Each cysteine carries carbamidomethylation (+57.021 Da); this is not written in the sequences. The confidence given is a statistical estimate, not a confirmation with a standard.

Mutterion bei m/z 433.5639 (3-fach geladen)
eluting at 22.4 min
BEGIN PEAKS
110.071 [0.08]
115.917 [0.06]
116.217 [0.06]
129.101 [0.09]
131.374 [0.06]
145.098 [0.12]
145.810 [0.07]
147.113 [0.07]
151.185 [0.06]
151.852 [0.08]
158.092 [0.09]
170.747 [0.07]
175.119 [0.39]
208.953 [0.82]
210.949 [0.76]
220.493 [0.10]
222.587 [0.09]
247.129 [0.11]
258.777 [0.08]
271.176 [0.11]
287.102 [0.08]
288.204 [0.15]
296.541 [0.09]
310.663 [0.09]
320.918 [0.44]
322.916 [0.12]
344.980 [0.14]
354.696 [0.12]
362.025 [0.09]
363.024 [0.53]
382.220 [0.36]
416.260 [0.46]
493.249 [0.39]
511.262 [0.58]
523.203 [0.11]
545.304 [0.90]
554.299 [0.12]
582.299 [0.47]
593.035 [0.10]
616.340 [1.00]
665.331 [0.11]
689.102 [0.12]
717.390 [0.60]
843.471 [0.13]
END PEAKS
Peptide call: Q(deam)RPQATAEQIR
Match probability: 80%
Alternative assignments: QRPQ(deam)ATAEQIR - 20%
The fragments leave the site open.
Annotation, taking the likeliest candidate:
y1 +R	175.119
y2 +I	288.204
y3 +Q	416.260
y4 +E	545.304
y5 +A	616.340
y6 +T	717.390
b4	511.262
b5 +A	582.299
y1-NH3	158.092
y2-NH3	271.176
b4-H2O	493.249
b4-H2O++	247.129
b6-H2O	665.331
internal RPQ	382.220

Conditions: Origin (species): Homo sapiens. Proteins were subjected to digestion with trypsin. How were the ions fragmented? By HCD.